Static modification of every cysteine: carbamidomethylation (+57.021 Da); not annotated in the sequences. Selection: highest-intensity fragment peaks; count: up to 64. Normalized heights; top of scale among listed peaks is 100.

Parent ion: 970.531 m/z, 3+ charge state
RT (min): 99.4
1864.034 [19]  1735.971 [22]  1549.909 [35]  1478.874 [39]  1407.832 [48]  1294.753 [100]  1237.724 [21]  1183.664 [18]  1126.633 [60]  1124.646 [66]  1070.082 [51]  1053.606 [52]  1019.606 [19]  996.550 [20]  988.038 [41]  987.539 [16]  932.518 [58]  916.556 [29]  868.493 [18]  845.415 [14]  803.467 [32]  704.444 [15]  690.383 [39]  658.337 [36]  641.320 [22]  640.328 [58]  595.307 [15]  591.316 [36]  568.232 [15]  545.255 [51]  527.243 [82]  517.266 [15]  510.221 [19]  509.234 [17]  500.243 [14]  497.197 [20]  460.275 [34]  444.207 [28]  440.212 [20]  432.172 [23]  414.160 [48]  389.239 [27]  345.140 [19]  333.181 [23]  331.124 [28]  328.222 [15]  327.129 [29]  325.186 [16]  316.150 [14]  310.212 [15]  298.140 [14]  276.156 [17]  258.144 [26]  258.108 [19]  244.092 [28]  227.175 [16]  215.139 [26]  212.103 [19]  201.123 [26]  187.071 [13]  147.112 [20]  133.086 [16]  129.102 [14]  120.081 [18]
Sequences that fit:
  LSDQTILFQGAGEAALGIAHLIVMALEK 0.99
Mods: none
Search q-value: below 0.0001
Source protein: NADP-dependent malic enzyme (ME1, P48163)
Measured neutral mass: 2908.571 Da
Ions assigned: 147.112 y1 +K | 276.156 y2 +E | 389.239 y3 +L | 460.275 y4 +A | 591.316 y5 +M | 690.383 y6 +V | 803.467 y7 +I | 916.556 y8 +L | 1053.606 y9 +H | 1124.646 y10 +A | 1237.724 y11 +I | 1294.753 y12 +G | 1407.832 y13 +L | 1478.874 y14 +A | 1549.909 y15 +A | 1735.971 y17 +GE | 868.493 y17(2+) | 1864.034 y19 +GA | 932.518 y19(2+) | 996.550 y20(2+) +Q | 1070.082 y21(2+) +F | 1126.633 y22(2+) +L | 201.123 b2 +LS | 316.150 b3 +D | 444.207 b4 +Q | 545.255 b5 +T | 658.337 b6 +I | 129.102 y1-18 | 258.144 y2-18 | 987.539 y20-18(2+) | 988.038 y20-17(2+) | 298.140 b3-18 | 527.243 b5-18 | 640.328 b6-18 | 187.071 internal GE | 215.139 internal TI | 227.175 internal IL | 244.092 internal DQ | 258.108 internal AGE | 310.212 internal TIL-18 | 327.129 internal DQT-18 | 328.222 internal TIL | 331.124 internal SDQ | 345.140 internal DQT | 432.172 internal SDQT | 120.081 imm. F

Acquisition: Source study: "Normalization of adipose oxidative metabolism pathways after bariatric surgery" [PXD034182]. Species of origin: Homo sapiens. Experimental condition: material: subcutaneous abdominal adipose tissue; clinical group: morbid obesity; time: baseline (at surgery). Digest: trypsin. Acquired on Q Exactive HF with HCD.